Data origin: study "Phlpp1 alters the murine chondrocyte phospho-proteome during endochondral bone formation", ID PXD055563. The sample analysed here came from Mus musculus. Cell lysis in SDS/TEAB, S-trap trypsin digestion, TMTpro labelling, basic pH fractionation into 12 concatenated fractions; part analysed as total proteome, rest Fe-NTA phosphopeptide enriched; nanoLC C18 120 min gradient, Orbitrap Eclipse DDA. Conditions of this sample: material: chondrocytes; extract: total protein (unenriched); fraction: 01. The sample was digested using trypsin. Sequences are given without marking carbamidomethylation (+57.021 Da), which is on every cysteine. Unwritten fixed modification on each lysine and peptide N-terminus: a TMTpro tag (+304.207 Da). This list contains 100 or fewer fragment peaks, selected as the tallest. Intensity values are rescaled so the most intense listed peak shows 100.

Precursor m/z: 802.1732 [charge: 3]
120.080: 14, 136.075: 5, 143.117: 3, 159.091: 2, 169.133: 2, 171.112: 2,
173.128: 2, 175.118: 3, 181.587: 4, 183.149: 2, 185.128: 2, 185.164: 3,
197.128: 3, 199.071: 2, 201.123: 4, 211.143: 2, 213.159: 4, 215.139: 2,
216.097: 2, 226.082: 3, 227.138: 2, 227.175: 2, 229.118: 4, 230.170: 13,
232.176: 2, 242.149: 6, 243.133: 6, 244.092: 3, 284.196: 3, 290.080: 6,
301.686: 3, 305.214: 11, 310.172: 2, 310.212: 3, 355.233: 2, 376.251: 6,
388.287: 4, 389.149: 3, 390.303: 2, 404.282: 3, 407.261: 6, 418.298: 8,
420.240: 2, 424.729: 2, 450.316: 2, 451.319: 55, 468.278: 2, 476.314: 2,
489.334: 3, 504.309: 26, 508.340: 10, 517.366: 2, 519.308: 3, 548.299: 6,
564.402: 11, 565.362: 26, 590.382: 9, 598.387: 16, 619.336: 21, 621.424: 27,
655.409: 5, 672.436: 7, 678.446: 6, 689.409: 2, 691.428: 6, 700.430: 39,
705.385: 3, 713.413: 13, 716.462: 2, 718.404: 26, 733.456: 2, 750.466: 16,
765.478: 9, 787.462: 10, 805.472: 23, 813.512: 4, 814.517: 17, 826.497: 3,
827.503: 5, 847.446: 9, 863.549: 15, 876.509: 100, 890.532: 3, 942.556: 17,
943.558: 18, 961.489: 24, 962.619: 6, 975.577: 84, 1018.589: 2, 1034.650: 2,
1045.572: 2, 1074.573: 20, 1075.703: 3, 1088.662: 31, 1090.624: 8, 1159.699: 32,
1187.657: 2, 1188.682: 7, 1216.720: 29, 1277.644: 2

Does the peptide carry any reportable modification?
No modification to report.

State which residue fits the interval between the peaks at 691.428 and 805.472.
The gap comes to 114.044. The residue that fits is asparagine (N), residue mass 114.043.

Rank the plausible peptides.
IATTNAVIAGLIVLEGLK
Estimated confidence: secure, 99%
Lower-ranked matches: n/a

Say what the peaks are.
[(143.12, "int AV-CO"), (171.11, "int AV"), (185.13, "int IA"), (185.16, "int VI-CO"), (213.16, "int VI"), (215.14, "int LE-CO"), (216.10, "int TN"), (227.18, "int LI"), (242.15, "int IAG"), (243.13, "int LE"), (284.20, "int AVI"), (305.21, "whole tag"), (355.23, "int AVIA"), (390.30, "a1"), (418.30, "b1"), (451.32, "y1"), (489.33, "b2"), (564.40, "y2"), (590.38, "b3"), (621.42, "y3"), (691.43, "b4"), (750.47, "y4"), (787.46, "b5-H2O"), (805.47, "b5"), (863.55, "y5"), (876.51, "b6"), (962.62, "y6"), (975.58, "b7"), (1075.70, "y7"), (1088.66, "b8"), (1159.70, "b9"), (1216.72, "b10")]

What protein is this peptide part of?
SUMO-activating enzyme subunit 2 (Uba2, Q9Z1F9), residues 385 to 402.

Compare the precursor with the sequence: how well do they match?
The calculated m/z is 802.1727, so the error is +0.7 ppm.